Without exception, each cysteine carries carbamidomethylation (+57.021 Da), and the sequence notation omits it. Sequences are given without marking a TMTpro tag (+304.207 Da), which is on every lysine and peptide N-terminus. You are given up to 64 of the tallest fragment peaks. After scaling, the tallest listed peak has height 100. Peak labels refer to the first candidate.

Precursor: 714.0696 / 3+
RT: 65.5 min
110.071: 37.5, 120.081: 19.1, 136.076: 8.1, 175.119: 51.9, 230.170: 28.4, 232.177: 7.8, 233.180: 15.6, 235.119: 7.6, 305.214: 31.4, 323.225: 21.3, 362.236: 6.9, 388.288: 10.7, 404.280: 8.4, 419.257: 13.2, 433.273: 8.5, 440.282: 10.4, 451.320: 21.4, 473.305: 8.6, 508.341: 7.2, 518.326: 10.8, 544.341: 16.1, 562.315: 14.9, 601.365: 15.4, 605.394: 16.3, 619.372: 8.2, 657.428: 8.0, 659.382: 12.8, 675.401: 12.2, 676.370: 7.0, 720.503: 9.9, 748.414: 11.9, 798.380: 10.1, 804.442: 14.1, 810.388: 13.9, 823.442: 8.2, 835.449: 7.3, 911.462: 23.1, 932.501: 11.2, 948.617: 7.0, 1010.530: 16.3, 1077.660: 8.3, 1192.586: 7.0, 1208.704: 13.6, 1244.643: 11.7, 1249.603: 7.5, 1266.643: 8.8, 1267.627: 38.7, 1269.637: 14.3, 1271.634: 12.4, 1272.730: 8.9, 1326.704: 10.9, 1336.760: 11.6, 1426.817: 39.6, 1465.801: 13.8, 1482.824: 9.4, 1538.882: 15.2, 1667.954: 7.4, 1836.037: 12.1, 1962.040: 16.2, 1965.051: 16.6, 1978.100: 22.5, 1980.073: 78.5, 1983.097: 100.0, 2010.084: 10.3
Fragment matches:
mz,ion
175.119,y1 +R
720.503,y3 +LK
948.617,y5 +VE
1077.660,y6 +E
1208.704,y7 +M
1336.760,y8 +Q
1465.801,y9 +E
433.273,b1 +Q
562.315,b2 +E
675.401,b3 +L
804.442,b4 +E
932.501,b5 +Q
1192.586,b7 +ME
305.214,whole tag
Sequence: QELEQMEVELKR 0.99
Calculated mass: 2139.1855 Da | Matched intensity: 20% | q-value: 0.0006

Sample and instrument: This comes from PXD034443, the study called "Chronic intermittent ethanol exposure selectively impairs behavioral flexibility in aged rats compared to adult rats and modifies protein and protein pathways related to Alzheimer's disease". The sample under study is from Rattus norvegicus. Recorded for this sample: material: hippocampus; time: aged (70 weeks old at start); tmt mix: ethanol gavage and water gavage rats; fraction: 19. The protease used was trypsin. Instrument: Q Exactive HF.